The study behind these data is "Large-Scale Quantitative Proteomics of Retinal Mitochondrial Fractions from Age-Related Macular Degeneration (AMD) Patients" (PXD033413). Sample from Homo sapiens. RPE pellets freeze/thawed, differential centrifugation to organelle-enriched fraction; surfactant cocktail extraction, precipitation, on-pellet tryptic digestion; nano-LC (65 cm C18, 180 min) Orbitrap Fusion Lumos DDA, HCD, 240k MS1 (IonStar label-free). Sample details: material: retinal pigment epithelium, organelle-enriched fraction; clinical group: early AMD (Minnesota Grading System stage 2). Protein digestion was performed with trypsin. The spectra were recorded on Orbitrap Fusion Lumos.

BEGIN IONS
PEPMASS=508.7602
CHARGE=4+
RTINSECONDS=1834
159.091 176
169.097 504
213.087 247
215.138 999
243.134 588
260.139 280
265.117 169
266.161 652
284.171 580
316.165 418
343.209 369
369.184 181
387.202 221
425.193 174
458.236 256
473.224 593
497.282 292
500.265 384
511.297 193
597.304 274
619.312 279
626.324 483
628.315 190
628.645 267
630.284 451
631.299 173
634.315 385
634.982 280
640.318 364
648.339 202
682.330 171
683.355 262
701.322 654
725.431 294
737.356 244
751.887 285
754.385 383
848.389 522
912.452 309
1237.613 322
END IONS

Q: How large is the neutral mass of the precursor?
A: 2031.012 Da, i.e. (m/z − 1.00728) × 4.

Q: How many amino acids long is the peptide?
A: A total of 17 residues.

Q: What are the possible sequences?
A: IETWHKPDLGTQENVHK
Assignment confidence: 99%

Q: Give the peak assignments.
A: {"immonium W": 159.091, "internal PD": 213.087, "a2": 215.138, "b2": 243.134, "y2-H2O": 266.161, "y2": 284.171, "y6-NH3²⁺": 369.184, "internal TWH": 425.193, "y4": 497.282, "y15³⁺": 597.304, "y11²⁺": 619.312, "y5": 626.324, "y16³⁺": 640.318, "y12²⁺": 683.355, "y6-NH3": 737.356, "y13²⁺": 751.887, "y6": 754.385, "y8": 912.452, "y11": 1237.613}